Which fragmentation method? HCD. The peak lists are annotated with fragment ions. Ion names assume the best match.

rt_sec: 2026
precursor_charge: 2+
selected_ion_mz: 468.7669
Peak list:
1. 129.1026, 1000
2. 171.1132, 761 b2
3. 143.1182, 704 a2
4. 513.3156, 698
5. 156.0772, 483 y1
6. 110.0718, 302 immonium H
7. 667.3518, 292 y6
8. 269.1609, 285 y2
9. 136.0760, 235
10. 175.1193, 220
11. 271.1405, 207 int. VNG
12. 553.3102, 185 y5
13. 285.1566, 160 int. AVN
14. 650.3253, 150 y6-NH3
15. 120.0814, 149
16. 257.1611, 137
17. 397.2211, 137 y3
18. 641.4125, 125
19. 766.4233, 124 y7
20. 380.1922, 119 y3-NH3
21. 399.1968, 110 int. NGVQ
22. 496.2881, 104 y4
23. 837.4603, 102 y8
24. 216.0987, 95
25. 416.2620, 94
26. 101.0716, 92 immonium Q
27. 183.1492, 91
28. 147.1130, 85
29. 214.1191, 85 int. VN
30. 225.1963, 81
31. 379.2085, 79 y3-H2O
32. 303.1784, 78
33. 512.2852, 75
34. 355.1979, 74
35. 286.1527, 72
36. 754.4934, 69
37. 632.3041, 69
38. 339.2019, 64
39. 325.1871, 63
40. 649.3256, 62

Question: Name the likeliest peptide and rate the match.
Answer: VAVNGVQLH
Conf.: 0.99
Runners-up: none

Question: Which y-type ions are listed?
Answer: y1, y2, y3, y4, y5, y6, y7 and y8.

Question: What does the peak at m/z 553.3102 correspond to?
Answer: The ion y5 accounts for m/z 553.3102: the last 5 residues (GVQLH), charge 1+.